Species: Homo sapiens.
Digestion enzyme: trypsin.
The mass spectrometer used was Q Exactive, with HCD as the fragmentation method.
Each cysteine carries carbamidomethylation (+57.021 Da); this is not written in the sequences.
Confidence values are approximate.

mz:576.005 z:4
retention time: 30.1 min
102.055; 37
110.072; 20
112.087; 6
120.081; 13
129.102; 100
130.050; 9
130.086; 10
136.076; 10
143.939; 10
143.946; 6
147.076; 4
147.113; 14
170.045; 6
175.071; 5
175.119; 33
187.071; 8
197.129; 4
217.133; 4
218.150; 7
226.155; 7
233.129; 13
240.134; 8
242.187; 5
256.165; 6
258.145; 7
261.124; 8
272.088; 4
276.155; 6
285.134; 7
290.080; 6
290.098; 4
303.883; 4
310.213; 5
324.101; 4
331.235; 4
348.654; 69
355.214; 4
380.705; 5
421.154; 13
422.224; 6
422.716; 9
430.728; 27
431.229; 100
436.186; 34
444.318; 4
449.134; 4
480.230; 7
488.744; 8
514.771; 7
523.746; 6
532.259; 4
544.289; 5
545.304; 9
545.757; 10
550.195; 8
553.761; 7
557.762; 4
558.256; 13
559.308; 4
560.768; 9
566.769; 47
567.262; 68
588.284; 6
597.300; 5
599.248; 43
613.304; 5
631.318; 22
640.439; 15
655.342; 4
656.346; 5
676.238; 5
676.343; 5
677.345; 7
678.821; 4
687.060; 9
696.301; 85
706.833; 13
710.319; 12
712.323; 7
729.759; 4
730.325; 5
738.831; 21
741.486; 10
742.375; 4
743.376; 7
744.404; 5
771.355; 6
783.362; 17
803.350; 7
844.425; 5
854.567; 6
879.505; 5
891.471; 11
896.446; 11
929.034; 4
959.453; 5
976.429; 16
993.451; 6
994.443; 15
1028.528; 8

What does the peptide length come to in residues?
The peptide has 19 residues.

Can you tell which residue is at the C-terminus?
Residue: lysine (K).

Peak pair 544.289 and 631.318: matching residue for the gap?
gap=87.029; residue=serine (S); residue mass=87.032

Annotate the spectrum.
y1 at 147.113, y2 at 276.155, y3 at 436.186, y4 at 599.248, y5 at 696.301, y5(2+) at 348.654, b2 at 226.155, b5 at 544.289, b6 at 631.318, b7 at 744.404, b8 at 891.471, b9 at 1028.528, b9(2+) at 514.771, b10(2+) at 588.284, b12(2+) at 710.319, b13(2+) at 738.831, b14(2+) at 803.350, y1-H2O at 129.102, y1-NH3 at 130.086, y2-H2O at 258.145, b3-H2O at 355.214, b6-H2O at 613.304, b13-NH3(2+) at 730.325, int PYC at 421.154, int M[Oxidation]EDG at 449.134, int EPYC at 550.195, imm(E) at 102.055, imm(H) at 110.072, imm(F) at 120.081, imm(Y) at 136.076

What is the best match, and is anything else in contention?
KPFGNSLFHM[Oxidation]EDGEPYCEK [99%]

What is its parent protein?
LIM domain-binding protein 3 (LDB3, O75112), residues 641 to 659.

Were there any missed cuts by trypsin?
None were missed.